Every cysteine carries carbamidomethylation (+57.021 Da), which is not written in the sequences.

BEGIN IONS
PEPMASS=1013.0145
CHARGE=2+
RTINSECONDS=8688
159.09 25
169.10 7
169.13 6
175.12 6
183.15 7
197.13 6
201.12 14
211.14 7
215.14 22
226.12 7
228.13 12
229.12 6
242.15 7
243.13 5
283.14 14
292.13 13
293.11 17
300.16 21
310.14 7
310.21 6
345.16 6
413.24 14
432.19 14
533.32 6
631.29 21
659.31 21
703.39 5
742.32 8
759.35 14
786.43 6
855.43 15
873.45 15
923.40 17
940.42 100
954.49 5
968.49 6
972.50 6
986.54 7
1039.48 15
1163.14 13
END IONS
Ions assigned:
169.13,int(VP-CO)
197.13,int(VP)
201.12,int(DI-CO)
215.14,int(IT)
229.12,int(DI)
243.13,int(EI)
292.13,y2-H2O
293.11,y2-NH3
300.16,b3
310.14,y2
310.21,int(LVP)
413.24,b4
432.19,int(PYGN)
631.29,int(PYGNAQ)
659.31,b6
855.43,b8-H2O
873.45,b8
923.40,y8-NH3
940.42,y8
968.49,b9-H2O
986.54,b9
1039.48,y9
Ranked matches:
  IGEIMDITLVPYGNAQQY - 0.90
Mods: none
Formula: C91H141N21O29S
Explained intensity: 69%
Bonds covered: 7 of 17
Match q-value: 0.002
From protein: Gamma-interferon-inducible lysosomal thiol reductase (NEMVEDRAFT_v1g246231, A7SMR3)
Position in protein: 55-72
Taxon: Nematostella vectensis
Peptide ends: one end was not made by the enzyme
Order taken from the database: I1-E3, M5-D6, I7-T8, P11-Q16, Q17-Y18

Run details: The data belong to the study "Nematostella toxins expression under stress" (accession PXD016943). The specimen is from Nematostella vectensis. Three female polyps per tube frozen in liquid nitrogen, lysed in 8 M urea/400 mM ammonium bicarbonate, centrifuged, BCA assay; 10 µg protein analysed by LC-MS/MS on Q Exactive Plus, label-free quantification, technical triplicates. Sample details: material: whole polyps (3 females pooled); strain: North Carolina population; treatment: control (20 °C, normal conditions). Proteins were proteolysed with trypsin. The experiment used HCD for fragmentation.